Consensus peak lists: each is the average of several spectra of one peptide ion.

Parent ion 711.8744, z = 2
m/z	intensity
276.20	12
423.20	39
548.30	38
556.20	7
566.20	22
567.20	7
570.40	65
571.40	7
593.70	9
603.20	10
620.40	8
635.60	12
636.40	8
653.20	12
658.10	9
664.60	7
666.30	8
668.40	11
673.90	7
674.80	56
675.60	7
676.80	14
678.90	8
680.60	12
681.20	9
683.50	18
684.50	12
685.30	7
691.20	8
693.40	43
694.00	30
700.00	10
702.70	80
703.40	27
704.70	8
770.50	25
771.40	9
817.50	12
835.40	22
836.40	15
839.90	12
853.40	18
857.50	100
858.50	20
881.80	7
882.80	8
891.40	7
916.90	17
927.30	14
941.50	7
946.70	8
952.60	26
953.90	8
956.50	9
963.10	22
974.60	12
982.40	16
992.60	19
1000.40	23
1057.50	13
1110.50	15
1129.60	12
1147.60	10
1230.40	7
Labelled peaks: 276.20 is y2 +TR; 423.20 is y3 +F; 570.40 is y4 +F; 683.50 is y5 +L; 770.50 is y6 +S; 857.50 is y7 +S; 956.50 is y8 +V; 1057.50 is y9 +T; 566.20 is b5; 653.20 is b6 +S; 853.40 is b8 +SL; 1000.40 is b9 +F; 1147.60 is b10 +F; 666.30 is y5-NH3; 548.30 is b5-H2O; 835.40 is b8-H2O; 982.40 is b9-H2O; 1129.60 is b10-H2O; 702.70 is prec-H2O^2+; 567.20 is b5 13C; 571.40 is y4 13C; 771.40 is y6 13C; 836.40 is b8-H2O 13C; 858.50 is y7 13C
Suggested sequence: AFFTVSSLFFTR
Confidence: confident, 99%
Chemical formula: C70H99N15O17
Matched intensity: 53%
Backbone bonds with an ion: 8 of 11
Source protein: Conserved oligomeric Golgi complex subunit 4 (cog4, O74990)
Protein positions: 448-459

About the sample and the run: The biological source of the sample is Schizosaccharomyces pombe. Peptides were fragmented with CID. MS2 resolution: low (0.5 m/z tolerance).